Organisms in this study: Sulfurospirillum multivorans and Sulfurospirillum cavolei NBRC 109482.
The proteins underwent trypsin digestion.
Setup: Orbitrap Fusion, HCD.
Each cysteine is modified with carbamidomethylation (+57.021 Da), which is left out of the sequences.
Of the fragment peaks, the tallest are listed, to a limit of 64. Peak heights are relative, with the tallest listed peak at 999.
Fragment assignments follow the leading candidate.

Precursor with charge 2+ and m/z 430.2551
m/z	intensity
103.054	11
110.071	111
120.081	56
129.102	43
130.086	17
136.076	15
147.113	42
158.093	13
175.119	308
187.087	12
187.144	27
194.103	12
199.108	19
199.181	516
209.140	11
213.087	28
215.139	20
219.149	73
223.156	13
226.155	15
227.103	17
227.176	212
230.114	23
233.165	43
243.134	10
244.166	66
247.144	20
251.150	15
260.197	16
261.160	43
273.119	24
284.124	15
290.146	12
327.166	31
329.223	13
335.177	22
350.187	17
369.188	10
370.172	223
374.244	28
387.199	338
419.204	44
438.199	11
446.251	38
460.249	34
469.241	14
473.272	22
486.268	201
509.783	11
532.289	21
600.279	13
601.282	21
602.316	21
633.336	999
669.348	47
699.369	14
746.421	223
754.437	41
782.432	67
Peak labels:
175.119 → y1 +R
290.146 → y2 +D
387.199 → y3 +P
486.268 → y4 +V
633.336 → y5 +F
746.421 → y6 +L
227.176 → b2 +IL
374.244 → b3 +F
158.093 → y1-NH3
273.119 → y2-NH3
369.188 → y3-H2O
370.172 → y3-NH3
469.241 → y4-NH3
199.181 → a2
213.087 → int PD
219.149 → int FV-CO
233.165 → int LF-CO
247.144 → int FV
261.160 → int LF
120.081 → imm F
Proposed peptides:
  ILFVPDR	confident
Mods: none; Molecular formula: C41H66N10O10; Monoisotopic mass: 858.4963 Da; Precursor error: -0.8 ppm; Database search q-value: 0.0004; Neutral mass: 858.496 Da; Stretches of unproven order: none